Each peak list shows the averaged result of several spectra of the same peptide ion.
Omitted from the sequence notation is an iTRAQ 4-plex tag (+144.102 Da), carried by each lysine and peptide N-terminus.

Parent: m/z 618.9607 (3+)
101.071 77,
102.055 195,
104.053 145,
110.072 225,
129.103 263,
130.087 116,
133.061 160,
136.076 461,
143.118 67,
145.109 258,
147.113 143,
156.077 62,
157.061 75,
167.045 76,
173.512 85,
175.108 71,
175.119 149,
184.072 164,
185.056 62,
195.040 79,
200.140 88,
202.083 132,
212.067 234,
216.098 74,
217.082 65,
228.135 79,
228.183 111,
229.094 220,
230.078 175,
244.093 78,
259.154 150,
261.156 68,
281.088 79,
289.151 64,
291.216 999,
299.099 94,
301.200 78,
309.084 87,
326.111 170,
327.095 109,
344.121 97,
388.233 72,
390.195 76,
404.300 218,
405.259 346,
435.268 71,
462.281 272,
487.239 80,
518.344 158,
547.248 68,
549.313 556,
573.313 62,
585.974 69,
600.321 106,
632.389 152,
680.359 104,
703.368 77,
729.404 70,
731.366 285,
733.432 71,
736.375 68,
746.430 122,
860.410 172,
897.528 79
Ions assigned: 102.055 [immonium E], 104.053 [immonium M], 145.109 [tag ion], 259.154 [b1], 291.216 [y1], 388.233 [y2-17], 390.195 [b2], 405.259 [y2], 462.281 [y3], 549.313 [y4], 680.359 [y5], 703.368 [a5], 731.366 [b5], 860.410 [b6]
Leading candidate: NMNNLESNNMSGNK, 99%
PTMs: only the fixed ones; Calculated mass: 1853.8604 Da; Explained intensity: 39%; Cleavages seen: 9 of 13

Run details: Material from Plasmodium falciparum was analysed. Fragmentation used: HCD.